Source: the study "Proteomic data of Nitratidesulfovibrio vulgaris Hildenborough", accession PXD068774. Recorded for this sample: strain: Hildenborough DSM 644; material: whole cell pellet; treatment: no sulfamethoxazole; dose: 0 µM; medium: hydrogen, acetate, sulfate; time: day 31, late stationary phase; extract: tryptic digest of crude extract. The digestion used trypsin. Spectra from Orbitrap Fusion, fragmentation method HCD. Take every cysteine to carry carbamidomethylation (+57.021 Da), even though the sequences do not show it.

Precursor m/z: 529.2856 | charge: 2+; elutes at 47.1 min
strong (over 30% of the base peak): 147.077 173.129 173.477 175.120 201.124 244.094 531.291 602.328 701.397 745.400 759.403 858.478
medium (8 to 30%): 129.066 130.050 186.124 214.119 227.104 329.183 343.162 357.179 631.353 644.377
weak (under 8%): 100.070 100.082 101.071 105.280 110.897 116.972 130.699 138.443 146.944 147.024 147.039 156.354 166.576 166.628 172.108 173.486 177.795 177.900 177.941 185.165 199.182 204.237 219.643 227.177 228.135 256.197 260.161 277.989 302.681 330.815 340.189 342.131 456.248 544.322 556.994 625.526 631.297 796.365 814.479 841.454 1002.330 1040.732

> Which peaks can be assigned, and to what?
y1 at 175.12, y5 at 531.29, y6 at 602.33, y7 at 701.40, y8 at 814.48, b2 at 129.07, b3 at 244.09, b4 at 357.18, b5 at 456.25, a2 at 101.07, a4 at 329.18, int(VAG) at 228.14

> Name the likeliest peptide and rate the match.
#1 GADIVAGALDR	99%
Likely co-fragmented peptide: SILNSNAALR [z=2] - b2 at 201.12, y5 at 544.32, y6 at 631.35, y7 at 745.40, y8 at 858.48